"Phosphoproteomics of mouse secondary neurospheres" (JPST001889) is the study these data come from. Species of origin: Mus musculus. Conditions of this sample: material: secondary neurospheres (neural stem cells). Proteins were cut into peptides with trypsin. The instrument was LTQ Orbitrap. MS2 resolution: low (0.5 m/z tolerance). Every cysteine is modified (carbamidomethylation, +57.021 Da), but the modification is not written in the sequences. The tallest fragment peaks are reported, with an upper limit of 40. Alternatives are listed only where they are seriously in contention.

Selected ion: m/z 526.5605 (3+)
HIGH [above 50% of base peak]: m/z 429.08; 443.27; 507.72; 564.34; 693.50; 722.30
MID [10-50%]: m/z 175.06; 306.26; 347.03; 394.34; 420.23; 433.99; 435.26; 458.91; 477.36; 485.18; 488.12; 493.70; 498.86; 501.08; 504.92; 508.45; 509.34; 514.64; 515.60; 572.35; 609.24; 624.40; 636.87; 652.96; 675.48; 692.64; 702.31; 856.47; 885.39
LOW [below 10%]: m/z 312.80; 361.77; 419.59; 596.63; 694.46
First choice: S(+79.97)RLGDLYEEEMR
ID confidence: 0.99
PTMs: phosphorylation on S1 | Mass error: +0.3 ppm | Share of listed intensity explained: 75% | Bond coverage: 7 of 11 | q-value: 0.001 | Species: Mus musculus
Labelled peaks: y1 175.06 | y2 306.26 | y3 435.26 | y4 564.34 | y5 693.50 | y6 856.47 | y6^2+ 429.08 | y7^2+ 485.18 | b5 609.24 | b6 722.30 | b6^2+ 361.77 | b7 885.39 | b7^2+ 443.27 | b8^2+ 507.72 | b9^2+ 572.35 | b10^2+ 636.87 | b11^2+ 702.31 | b6-H3PO4 624.40 | b6-H3PO4^2+ 312.80 | b7-H3PO4^2+ 394.34 | b8-H3PO4^2+ 458.91 | b8-H2O^2+ 498.86 | y5 M+1 694.46